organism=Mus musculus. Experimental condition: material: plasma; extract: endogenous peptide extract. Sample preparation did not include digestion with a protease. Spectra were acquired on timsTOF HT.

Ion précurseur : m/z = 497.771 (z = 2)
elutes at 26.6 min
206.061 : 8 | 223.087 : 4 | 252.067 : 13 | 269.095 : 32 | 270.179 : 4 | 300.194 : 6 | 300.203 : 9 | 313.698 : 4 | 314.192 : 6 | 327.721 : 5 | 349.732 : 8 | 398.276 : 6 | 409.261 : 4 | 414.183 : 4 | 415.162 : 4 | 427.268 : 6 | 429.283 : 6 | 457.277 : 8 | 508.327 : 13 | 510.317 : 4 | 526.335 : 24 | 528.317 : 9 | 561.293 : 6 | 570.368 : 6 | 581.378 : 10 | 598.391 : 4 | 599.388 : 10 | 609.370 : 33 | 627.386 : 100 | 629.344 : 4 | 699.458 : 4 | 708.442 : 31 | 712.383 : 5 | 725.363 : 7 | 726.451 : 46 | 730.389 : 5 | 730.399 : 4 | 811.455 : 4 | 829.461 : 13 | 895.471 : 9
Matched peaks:
269.095: y2+
270.179: b3+
314.192: b6++
398.276: b4+
427.268: int. GLKQ
457.277: int. KQTV
508.327: b5-H2O+
526.335: b5+
599.388: a6+
609.370: b6-H2O+
627.386: b6+
708.442: b7-H2O+
725.363: y6+
726.451: b7+
811.455: b8-H2O+
829.461: b8+
895.471: y8+
Top hit: VGLKQTVCF (99%)
Modified residues: none
Calculated monoisotopic mass: 993.5317 Da
Protein's organism: Mus musculus
Order taken from the database: G2-L3